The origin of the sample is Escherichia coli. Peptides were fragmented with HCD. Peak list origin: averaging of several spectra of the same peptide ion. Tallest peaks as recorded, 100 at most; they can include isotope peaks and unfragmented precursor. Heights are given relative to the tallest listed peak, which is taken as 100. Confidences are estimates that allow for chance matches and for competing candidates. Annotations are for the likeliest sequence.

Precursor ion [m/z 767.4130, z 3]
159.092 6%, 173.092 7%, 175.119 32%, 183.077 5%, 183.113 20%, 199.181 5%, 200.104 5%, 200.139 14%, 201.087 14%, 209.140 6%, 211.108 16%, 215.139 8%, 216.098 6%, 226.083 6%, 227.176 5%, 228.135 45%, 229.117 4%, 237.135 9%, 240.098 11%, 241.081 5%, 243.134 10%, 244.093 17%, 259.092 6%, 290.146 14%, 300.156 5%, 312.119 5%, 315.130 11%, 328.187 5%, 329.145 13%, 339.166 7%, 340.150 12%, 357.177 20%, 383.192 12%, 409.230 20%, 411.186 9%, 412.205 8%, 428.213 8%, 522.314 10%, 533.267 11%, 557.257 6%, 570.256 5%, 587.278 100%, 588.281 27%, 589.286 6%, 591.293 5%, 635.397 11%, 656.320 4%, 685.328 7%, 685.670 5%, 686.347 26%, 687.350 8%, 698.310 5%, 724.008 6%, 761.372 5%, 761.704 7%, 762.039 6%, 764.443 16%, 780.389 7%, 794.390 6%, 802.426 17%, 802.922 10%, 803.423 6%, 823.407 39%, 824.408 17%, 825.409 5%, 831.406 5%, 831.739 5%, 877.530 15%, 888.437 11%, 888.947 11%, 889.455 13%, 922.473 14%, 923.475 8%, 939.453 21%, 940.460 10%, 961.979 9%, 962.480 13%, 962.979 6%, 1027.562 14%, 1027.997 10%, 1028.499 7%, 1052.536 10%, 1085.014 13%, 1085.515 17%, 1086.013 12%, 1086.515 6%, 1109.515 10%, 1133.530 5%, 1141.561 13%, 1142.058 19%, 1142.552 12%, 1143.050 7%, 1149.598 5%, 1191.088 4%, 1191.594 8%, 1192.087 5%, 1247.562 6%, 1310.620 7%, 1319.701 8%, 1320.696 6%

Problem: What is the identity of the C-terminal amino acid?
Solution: Arginine (R)

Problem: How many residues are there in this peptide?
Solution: Length: 19 residues.

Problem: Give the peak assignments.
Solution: 175.119 is y(1), 409.230 is y(3), 522.314 is y(4), 591.293 is b(10)++, 635.397 is y(5), 698.310 is b(6), 764.443 is y(6), 877.530 is y(7), 939.453 is b(8), 940.460 is b(8) isotope, 1052.536 is b(9), 1310.620 is b(11)

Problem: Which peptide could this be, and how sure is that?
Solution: (+42.01)-TTNTHTLQIEEILELLPHR
Confidence: very strong, 99%
Close rivals: none in contention

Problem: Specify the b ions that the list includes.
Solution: b6, b8, b9, b10 and b11.

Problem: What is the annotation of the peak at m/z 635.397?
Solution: It is y(5) at m/z 635.397: the last 5 residues (LLPHR), charge 1+.